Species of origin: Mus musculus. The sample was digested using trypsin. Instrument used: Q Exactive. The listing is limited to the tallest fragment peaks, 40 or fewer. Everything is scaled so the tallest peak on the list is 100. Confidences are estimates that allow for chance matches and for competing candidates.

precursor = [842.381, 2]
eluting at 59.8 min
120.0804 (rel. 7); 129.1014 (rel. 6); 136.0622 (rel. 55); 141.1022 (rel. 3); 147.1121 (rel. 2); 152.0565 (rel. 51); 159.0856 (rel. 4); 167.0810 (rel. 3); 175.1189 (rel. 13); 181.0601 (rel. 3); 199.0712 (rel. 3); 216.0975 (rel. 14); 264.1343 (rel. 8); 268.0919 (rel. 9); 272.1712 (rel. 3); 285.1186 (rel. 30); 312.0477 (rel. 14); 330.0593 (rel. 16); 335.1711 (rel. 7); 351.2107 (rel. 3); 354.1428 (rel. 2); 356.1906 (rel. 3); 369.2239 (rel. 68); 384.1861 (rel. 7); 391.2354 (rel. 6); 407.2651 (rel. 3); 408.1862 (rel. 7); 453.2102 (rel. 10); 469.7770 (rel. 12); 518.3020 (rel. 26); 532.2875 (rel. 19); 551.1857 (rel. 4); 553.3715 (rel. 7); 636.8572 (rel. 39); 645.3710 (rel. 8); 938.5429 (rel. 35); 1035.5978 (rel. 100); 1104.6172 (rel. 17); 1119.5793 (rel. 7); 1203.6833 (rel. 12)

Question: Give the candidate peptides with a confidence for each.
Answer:
#1 SQS(ph)VS(ph)PPPVLYPPR	confident

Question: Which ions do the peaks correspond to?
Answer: 175.1189 [y1], 199.0712 [b2-NH3], 216.0975 [b2], 272.1712 [y2], 285.1186 [b3-H3PO4], 351.2107 [y3-H2O], 369.2239 [y3], 384.1861 [b4-H3PO4], 391.2354 [int PPPV], 407.2651 [int PPVL], 469.7770 [y8²⁺], 518.3020 [y9²⁺], 532.2875 [y4], 551.1857 [b5-H3PO4], 645.3710 [y5], 938.5429 [y8], 1035.5978 [y9], 1104.6172 [y10-H3PO4], 1203.6833 [y11-H3PO4]